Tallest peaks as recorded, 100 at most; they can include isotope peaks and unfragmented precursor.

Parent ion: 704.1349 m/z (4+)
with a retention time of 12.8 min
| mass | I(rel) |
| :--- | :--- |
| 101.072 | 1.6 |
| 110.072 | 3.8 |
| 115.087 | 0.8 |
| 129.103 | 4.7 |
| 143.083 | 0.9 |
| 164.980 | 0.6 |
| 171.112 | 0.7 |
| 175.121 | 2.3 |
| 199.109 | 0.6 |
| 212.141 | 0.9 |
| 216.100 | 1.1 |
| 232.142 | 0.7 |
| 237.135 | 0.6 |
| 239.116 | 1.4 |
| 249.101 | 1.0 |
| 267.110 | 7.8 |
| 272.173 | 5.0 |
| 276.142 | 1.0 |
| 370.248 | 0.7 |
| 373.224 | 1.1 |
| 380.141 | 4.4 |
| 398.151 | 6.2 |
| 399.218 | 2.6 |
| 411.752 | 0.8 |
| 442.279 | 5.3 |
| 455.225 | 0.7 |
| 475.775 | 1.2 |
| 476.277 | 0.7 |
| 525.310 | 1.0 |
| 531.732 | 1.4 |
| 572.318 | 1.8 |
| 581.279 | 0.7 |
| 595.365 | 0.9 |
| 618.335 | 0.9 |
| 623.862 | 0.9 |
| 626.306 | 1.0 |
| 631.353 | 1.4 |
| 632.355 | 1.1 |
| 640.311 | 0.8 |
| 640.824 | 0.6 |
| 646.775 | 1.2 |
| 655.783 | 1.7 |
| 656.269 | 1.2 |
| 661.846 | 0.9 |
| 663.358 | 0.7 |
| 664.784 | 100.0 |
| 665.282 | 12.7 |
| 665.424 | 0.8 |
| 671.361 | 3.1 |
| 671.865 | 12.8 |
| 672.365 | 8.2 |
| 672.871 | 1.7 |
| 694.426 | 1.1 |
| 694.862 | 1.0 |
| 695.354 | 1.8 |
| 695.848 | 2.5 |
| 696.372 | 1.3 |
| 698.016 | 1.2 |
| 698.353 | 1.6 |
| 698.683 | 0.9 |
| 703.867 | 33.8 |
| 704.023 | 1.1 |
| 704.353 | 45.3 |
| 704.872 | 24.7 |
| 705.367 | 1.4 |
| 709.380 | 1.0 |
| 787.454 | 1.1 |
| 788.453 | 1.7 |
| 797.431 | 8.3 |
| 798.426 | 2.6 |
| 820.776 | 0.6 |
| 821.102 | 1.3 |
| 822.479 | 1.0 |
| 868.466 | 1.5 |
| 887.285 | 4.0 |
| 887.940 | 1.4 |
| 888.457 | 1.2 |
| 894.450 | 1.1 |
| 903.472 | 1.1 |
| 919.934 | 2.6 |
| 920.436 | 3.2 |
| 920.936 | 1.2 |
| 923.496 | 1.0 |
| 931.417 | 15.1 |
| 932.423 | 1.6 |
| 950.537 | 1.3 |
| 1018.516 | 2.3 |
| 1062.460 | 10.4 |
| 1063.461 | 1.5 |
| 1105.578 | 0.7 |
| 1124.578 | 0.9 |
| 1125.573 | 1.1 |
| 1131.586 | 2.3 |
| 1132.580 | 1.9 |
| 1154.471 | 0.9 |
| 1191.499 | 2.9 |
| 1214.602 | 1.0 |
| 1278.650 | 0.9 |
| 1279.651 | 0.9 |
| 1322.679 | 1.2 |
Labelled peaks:
- y7, 797.43
- y7^2, 399.22
- y1, 175.12
- y5, 572.32
- imm(Q), 101.07
- y8, 868.47
- b9, 950.54
- b9^2, 475.78
- y12, 1322.68
- y10 iso1, 1125.57
- y3, 373.22
- b7, 694.43
- y17-H2O^2, 923.50
- b8, 822.48
- b10^2, 525.31
- b12-H2O^2, 623.86
- b6, 595.37
- b2, 143.08
- y12^2, 661.85
- y10, 1124.58
- a2, 115.09
- b8^2, 411.75
- b9^2 iso1, 476.28
- b4, 370.25
Top candidate: AAVKPQVQQVSQVQPTQQAPQAQPTR
ID confidence: high
Monoisotopic mass: 2812.4944 Da
Precursor error: +5.7 ppm
Intensity explained: 9%
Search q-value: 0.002
From protein: Translation initiation factor IF-3 (infC, A0A8S0XAJ7)
Residues: 151-176
Taxon: Acididesulfobacillus acetoxydans
Precursor neutral mass: 2812.510 Da
Specificity: one end was not made by the enzyme
Order not fixed by the main ion series: V3-K4, P5-Q6, S11-Q14, P15-T16, P20-Q21, A22-Q23, P24-T25

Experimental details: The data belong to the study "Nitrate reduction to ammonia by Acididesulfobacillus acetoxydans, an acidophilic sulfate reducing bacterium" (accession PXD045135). Source species: Acididesulfobacillus acetoxydans. Experimental condition: strain: DSM 29876; material: cells; medium: anoxic basal medium with glycerol and yeast extract; time: mid-exponential phase; treatment: nitrate as electron acceptor (20 mM nitrate). Proteolytic enzyme: trypsin. Mass spectrometer Orbitrap Exploris 480, fragmentation HCD.